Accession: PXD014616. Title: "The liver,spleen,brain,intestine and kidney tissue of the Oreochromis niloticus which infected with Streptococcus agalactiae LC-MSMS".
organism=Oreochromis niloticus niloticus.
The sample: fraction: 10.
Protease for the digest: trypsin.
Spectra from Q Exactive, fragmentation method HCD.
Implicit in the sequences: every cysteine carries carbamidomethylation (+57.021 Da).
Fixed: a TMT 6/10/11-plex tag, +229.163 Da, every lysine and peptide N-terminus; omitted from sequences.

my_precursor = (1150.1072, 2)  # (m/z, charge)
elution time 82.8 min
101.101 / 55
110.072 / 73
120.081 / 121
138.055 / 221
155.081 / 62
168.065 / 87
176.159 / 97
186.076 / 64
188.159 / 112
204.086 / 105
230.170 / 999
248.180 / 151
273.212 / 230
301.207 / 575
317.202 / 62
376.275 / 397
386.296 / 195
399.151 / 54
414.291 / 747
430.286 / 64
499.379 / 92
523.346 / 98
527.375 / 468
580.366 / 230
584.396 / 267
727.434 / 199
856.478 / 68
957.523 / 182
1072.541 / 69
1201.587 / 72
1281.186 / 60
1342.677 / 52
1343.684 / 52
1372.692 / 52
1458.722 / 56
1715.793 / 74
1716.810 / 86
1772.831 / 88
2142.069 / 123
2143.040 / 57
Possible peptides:
1. ALLGPCSGLEDTEFGFK - high, 99%
Modifications: only the fixed ones; Mass error: +1.2 ppm; Share of listed intensity explained: 77%; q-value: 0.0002; Residues the ladder does not order: P5-C6, S7-L9
Identified fragments:
mz,ion
120.081,F immonium
155.081,GP internal
230.170,intact tag
273.212,a1
301.207,b1
376.275,y1
386.296,a2
414.291,b2
499.379,a3
523.346,y2
527.375,b3
580.366,y3
584.396,b4
727.434,y4
856.478,y5
957.523,y6
1072.541,y7
1201.587,y8
1342.677,b11
1343.684,b11 iso1
1458.722,y11
1772.831,y14